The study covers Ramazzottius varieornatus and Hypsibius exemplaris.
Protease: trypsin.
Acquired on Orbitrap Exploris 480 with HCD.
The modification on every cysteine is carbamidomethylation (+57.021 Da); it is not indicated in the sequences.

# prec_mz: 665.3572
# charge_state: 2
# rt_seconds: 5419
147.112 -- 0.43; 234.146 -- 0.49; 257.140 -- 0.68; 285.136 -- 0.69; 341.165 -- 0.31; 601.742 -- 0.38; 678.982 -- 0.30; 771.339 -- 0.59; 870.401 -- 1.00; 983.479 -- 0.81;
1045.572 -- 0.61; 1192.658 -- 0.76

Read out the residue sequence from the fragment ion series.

From precursor m/z 665.3572 and charge 2+, the neutral mass comes to 1328.700 Da.

y series, reading in from the C-terminus, initial value water plus a proton (19.018):
y1 147.112: +128.094 = K
y2 234.146: +87.034 = S
y 1045.572: +811.426 = a stretch of undetermined residues
y 1192.658: +147.086 = F
Difference between MH+ and the last y ion: 137.05 = H

Take a proton (1.007) as the start and read the b series from the N-terminus:
b2 285.136: +284.129 = perhaps F + H (order unknown)
b 771.339: +486.203 = a stretch of undetermined residues
b 870.401: +99.062 = V
b 983.479: +113.078 = L/I
Last b ion to whole peptide (MH+, less water): 328.22 = a stretch of undetermined residues

Across the two ladders, b 983.479 to the complement of y 234.146: 113.09 = L/I

Together the steps give HF[gap 486.203]VLLSK, with each open stretch written as its mass. L = Leu or Ile.

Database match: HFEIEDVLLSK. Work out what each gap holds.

486.203 = EIED (calculated 486.196)
The peptide's calculated mass is 1328.698 Da.

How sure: 0.99
Ions assigned:
* 147.112 = y1
* 234.146 = y2
* 1045.572 = y9
* 1192.658 = y10
* 285.136 = b2
* 771.339 = b6
* 870.401 = b7
* 983.479 = b8
* 257.140 = a2